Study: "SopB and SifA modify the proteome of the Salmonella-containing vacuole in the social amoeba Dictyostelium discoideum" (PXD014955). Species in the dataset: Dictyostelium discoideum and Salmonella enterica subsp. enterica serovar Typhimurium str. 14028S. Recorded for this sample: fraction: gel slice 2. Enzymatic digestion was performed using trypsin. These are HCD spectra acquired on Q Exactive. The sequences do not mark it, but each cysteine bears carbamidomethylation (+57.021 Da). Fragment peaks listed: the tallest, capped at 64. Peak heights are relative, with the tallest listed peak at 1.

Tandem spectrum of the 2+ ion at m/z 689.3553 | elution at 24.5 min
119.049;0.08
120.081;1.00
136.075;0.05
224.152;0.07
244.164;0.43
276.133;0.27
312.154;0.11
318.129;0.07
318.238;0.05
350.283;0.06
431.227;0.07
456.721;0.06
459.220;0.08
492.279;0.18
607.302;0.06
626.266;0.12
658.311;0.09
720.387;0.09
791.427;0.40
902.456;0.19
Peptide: [Gln->pyro-Glu]-QSIFQALDTFPK
Assignment confidence: almost certain
Mods: cyclisation to pyroglutamate on the N-terminus | Precursor error: -1.1 ppm | Bond coverage: 7 of 11 | Residues the ladder does not order: Q1-I3, T9-F10, P11-K12
Interpreted peaks:
120.08,Imm-F
244.16,y2
276.13,int. FQ
312.15,b3
431.23,a4
459.22,b4
492.28,y4
607.30,y5
658.31,b6
720.39,y6
791.43,y7
902.46,y8-NH3